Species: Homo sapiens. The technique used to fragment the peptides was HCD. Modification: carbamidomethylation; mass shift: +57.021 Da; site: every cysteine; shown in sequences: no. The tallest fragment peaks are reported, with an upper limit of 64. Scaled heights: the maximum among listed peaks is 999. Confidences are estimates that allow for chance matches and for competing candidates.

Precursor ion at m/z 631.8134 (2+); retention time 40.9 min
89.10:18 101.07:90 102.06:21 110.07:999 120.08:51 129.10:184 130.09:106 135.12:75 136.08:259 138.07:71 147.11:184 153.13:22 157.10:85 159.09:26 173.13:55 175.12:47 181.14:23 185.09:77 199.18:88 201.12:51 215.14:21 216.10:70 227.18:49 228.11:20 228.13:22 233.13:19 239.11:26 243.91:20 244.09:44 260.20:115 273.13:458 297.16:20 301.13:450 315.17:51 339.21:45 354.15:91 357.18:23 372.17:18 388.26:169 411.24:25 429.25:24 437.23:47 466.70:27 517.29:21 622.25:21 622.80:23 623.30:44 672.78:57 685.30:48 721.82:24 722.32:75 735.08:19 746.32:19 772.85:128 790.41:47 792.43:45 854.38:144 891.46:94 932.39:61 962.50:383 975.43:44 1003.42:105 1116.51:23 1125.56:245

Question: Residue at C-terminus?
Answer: K (lysine).

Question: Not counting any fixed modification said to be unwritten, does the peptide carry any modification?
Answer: Modifications to report: none.

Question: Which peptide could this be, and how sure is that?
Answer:
1) HYATCLEGALK, 0.99

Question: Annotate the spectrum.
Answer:
102.06: imm E
110.07: imm H
129.10: y1-H2O
130.09: y1-NH3
136.08: imm Y
147.11: y1
260.20: y2
273.13: a2
301.13: b2
354.15: b3-H2O
372.17: b3
388.26: y4
437.23: y8-H2O++
466.70: b8++
517.29: y5
622.80: precursor-H2O++
623.30: precursor-NH3++
746.32: b6
790.41: y7
891.46: y8
932.39: b8
962.50: y9
975.43: a9
1003.42: b9
1116.51: b10
1125.56: y10

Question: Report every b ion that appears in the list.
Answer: b2, b3, b6, b8, b9 and b10.

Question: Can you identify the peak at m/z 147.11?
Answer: m/z 147.11 is y1: the last residue (K), charge 1+.

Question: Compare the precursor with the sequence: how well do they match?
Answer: Error in ppm: -0.2 (calculated m/z 631.8135).